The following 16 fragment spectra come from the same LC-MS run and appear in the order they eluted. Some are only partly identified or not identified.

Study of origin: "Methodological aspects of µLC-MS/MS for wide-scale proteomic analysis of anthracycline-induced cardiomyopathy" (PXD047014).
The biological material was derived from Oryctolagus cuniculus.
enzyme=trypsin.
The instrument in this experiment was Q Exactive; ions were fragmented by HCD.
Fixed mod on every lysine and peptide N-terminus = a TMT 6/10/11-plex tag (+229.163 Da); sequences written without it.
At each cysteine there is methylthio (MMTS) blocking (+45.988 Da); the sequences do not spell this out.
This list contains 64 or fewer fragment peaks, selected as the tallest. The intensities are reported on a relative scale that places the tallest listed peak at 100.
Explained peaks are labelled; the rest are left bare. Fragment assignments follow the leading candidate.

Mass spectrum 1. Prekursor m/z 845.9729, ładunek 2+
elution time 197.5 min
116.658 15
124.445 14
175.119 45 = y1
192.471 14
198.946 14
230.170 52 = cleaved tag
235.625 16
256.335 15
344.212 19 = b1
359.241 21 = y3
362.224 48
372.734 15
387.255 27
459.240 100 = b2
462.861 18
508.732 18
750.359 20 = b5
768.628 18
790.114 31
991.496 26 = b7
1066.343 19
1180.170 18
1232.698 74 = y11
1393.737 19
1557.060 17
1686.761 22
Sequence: NN[+0.9840]GAYLQLVEIAR (high)
PTMs: deamidation on N2
Calculated monoisotopic mass: 1689.9253 Da
Precursor error: +3.5 ppm
Intensity explained: 50%
Species: Oryctolagus cuniculus
Residues the ladder does not order: G3-Y5, L6-Q7, L8-E10, I11-A12

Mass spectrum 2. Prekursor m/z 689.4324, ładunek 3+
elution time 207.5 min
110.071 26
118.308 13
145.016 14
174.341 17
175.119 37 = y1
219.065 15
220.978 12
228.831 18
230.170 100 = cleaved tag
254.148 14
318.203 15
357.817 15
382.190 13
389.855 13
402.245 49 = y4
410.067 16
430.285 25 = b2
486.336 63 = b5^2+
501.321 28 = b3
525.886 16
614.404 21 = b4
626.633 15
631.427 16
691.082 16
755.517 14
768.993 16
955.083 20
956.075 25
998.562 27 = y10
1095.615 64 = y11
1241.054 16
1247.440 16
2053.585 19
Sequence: SLALKPPGSILEGVAR (fairly high)
PTMs: only the fixed ones
Calculated monoisotopic mass: 2065.2665 Da
Precursor error: +4.3 ppm
Intensity explained: 51%
Species: Oryctolagus cuniculus
Termini: one end was not made by the enzyme
Residues the ladder does not order: S1-L2, P7-E12, G13-A15

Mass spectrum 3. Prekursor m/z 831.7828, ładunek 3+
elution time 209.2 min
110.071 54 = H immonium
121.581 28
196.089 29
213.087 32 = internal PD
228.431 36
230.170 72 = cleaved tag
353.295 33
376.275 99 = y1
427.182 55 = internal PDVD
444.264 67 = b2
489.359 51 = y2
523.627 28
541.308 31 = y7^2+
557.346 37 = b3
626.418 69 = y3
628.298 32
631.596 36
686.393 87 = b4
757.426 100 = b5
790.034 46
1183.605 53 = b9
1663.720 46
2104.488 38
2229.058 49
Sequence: VDIEAPDVDVQGPDWHLK with an M+2 precursor (high)
PTMs: only the fixed ones
Calculated monoisotopic mass: 2490.3160 Da
Intensity explained: 67%
Residues the ladder does not order: V1-D2, P6-D9, V10-Q11, G12-W15

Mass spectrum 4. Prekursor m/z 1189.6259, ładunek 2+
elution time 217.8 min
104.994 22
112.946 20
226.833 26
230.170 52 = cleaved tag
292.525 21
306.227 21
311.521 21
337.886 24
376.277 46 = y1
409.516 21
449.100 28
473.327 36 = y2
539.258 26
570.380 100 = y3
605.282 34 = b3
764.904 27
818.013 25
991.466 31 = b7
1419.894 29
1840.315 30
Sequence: MDEVTADSITISWEPPK with an M+1 precursor (fairly high)
PTMs: only the fixed ones
Calculated monoisotopic mass: 2376.2289 Da
Intensity explained: 47%
Species: Oryctolagus cuniculus
Residues the ladder does not order: M1-E3, V4-D7, S8-E14

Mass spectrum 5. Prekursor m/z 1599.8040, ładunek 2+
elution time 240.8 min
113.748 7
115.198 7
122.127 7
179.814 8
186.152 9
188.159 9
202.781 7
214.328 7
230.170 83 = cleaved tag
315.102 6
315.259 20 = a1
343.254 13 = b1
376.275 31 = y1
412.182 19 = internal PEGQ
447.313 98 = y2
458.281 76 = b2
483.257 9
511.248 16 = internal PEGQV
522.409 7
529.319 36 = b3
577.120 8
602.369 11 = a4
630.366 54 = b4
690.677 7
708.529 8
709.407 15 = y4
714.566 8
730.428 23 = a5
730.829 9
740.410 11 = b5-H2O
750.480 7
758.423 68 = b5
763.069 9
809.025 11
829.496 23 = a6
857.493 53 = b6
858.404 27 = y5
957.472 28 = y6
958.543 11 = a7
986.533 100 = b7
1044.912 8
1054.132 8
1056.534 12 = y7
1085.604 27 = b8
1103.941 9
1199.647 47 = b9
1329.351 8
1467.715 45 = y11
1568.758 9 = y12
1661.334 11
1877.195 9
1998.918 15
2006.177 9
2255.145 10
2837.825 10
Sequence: IDATQVEVNPFGETPEGQVVCFDAK with an M+1 precursor (high)
PTMs: only the fixed ones
Calculated monoisotopic mass: 3196.5826 Da
Intensity explained: 79%
Species: Oryctolagus cuniculus
Residues the ladder does not order: P10-E13, P15-Q18, F22-D23

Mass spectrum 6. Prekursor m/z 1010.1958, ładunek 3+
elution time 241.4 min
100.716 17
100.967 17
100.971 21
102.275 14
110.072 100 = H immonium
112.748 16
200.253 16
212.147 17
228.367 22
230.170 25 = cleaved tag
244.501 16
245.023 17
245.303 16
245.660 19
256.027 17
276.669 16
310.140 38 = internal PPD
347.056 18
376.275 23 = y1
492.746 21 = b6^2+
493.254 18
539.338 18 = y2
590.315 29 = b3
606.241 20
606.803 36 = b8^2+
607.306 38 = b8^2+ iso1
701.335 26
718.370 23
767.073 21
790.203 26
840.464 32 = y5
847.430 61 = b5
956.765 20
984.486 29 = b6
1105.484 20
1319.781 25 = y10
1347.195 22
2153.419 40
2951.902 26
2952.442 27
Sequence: SSWWAHVEMGPPDPILGVTEAYK (fairly high)
PTMs: only the fixed ones
Calculated monoisotopic mass: 3027.5570 Da
Precursor error: +2.8 ppm
Intensity explained: 46%
Termini: one end was not made by the enzyme
Residues the ladder does not order: S1-W3, W4-A5, V7-E8, M9-D13, P14-V18, T19-A21

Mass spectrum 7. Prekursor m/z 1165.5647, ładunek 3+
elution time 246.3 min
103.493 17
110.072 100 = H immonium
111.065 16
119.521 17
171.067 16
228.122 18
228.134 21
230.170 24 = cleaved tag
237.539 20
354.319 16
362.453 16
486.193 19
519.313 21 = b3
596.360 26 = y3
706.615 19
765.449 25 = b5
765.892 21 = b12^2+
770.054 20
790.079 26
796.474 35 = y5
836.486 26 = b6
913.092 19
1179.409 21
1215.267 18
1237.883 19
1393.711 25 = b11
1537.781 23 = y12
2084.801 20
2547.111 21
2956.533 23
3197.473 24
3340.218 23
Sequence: AAFFVALDEEAHCYNPEDEASLSLYGK with an M+1 precursor (fairly high)
PTMs: only the fixed ones
Calculated monoisotopic mass: 3492.6623 Da
Intensity explained: 43%
Species: Oryctolagus cuniculus
Residues the ladder does not order: A1-F3, F4-V5, L7-A11, C13-N15, P16-L22, S23-L24, Y25-K27

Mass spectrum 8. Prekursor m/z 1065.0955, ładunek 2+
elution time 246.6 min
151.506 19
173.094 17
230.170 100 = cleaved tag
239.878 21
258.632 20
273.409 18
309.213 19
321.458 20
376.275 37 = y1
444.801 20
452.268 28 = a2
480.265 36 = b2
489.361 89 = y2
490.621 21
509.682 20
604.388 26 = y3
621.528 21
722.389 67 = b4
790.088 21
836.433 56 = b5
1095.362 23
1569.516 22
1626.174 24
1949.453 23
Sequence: SYLENPSFMLLDLK with an M+1 precursor (fairly high)
PTMs: only the fixed ones
Calculated monoisotopic mass: 2127.1692 Da
Intensity explained: 57%
Residues the ladder does not order: S1-Y2, L3-E4, P6-L11

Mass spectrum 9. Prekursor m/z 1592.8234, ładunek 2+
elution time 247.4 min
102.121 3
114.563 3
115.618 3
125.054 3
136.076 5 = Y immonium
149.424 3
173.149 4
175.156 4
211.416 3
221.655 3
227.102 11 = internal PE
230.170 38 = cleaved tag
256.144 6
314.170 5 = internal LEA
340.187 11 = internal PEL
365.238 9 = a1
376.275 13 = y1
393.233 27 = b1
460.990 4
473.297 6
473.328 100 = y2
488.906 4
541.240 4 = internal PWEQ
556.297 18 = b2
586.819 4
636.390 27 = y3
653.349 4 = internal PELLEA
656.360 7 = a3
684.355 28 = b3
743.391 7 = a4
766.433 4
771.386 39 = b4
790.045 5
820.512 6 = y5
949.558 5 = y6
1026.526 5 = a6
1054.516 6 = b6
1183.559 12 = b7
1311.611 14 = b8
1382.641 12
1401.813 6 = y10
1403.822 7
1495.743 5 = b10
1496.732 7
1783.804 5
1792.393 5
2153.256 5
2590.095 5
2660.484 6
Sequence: YYQSPWEQAIGDDPELLEALYPK with an M+1 precursor (high)
PTMs: only the fixed ones
Calculated monoisotopic mass: 3182.6218 Da
Intensity explained: 78%
Species: Oryctolagus cuniculus
Residues the ladder does not order: P5-W6, A9-I10, G11-D13, P14-L17, A19-L20

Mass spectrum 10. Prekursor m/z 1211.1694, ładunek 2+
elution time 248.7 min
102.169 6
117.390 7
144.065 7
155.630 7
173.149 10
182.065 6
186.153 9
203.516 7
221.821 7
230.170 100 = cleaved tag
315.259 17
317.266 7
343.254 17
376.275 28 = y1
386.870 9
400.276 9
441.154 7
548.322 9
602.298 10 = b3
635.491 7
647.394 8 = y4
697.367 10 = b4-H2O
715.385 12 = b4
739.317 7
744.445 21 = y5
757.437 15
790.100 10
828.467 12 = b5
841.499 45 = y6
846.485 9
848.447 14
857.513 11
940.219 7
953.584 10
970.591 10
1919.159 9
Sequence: EENIIYSFLGLAPPPSSK with an M+1 precursor (fairly high)
PTMs: only the fixed ones
Calculated monoisotopic mass: 2419.3405 Da
Intensity explained: 50%
Species: Oryctolagus cuniculus
Residues the ladder does not order: E1-N3, Y6-A12, P15-S17

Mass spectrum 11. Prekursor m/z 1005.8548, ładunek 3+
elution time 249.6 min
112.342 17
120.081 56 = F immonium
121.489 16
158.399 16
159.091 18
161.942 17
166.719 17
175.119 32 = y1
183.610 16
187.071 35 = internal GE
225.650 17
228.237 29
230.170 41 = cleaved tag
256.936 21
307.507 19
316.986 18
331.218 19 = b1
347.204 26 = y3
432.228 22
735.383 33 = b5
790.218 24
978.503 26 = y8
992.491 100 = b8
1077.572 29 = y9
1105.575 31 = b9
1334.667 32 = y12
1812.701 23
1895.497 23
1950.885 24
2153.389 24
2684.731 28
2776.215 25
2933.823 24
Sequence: TPSYGAGELLDFSLADAVNQEFLATR with an M+1 precursor (fairly high)
PTMs: only the fixed ones
Calculated monoisotopic mass: 3013.5236 Da
Intensity explained: 51%
Species: Oryctolagus cuniculus
Residues the ladder does not order: P2-G5, A6-E8, L10-L14, A15-A17, N19-L23, A24-T25

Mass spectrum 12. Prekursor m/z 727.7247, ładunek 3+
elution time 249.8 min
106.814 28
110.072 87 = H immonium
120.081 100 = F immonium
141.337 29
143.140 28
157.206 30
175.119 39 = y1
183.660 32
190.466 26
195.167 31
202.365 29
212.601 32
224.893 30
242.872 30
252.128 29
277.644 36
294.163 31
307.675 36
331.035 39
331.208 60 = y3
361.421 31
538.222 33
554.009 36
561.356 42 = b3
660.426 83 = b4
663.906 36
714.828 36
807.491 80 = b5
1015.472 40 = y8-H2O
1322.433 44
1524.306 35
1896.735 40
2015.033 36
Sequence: FALVFPLMYHTWN[+0.9840]GVR (low)

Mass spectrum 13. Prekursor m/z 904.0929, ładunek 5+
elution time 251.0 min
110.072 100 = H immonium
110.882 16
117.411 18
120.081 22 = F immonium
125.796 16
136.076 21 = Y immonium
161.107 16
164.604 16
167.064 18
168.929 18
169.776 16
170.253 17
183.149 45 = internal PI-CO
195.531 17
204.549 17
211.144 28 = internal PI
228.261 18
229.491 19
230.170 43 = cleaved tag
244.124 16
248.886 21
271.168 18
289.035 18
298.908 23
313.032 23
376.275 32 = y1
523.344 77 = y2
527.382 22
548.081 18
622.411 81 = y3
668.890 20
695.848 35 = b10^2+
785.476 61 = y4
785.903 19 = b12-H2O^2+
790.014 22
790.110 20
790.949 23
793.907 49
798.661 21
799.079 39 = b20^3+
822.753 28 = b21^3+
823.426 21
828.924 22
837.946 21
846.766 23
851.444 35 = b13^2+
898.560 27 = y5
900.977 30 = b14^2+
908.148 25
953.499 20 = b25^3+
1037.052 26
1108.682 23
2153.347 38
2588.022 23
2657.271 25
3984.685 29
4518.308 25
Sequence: VMDRPGNYVEPTIVTGLAHDAAIAHTETFAPILYVFK with an M+1 precursor (fairly high)
PTMs: only the fixed ones
Calculated monoisotopic mass: 4514.4078 Da
Intensity explained: 47%
Species: Oryctolagus cuniculus
Residues the ladder does not order: V1-E10, P11-I13, T15-D20, A22-H25, T26-I32

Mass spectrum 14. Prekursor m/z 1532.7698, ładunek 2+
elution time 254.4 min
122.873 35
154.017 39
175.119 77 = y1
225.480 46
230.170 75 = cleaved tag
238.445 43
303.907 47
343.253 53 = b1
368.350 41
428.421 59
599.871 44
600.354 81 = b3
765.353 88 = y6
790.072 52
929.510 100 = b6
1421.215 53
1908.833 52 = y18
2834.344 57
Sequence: LQELESLIANLGTGDEAVTDQAFEDR with an M+1 precursor (low) or LQELESLIAN[+0.9840]LGTGDEAVTDQAFEDR (very low)
Deamidation and a 13C precursor both add about 1 Da.

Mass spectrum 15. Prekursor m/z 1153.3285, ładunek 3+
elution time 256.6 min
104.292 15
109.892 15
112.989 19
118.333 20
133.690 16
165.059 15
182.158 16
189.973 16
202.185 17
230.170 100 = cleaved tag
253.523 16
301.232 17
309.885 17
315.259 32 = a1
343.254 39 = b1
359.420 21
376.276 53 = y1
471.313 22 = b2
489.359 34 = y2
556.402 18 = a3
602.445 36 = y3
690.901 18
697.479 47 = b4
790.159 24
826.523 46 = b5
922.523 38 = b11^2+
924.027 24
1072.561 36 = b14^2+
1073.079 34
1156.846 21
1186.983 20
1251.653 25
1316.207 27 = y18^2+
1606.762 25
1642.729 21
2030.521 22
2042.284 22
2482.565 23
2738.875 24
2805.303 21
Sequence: LQLLEPFDKWDGQDLEDLQILIK with an M+1 precursor (fairly high)
PTMs: only the fixed ones
Calculated monoisotopic mass: 3455.9524 Da
Intensity explained: 49%
Species: Oryctolagus cuniculus
Residues the ladder does not order: P6-D11, G12-D14, L15-I20

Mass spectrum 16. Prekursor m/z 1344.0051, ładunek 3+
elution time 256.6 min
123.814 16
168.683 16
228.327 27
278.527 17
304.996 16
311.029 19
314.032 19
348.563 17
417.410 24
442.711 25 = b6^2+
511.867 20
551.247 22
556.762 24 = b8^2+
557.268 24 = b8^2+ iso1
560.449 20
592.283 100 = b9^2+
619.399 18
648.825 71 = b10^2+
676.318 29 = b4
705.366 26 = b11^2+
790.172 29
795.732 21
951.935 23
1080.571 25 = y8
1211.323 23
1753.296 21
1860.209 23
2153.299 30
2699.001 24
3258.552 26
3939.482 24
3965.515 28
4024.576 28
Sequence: AMEDAHLDAILILGEAFASDEPFDFGTQSTTEK with an M+2 precursor (low)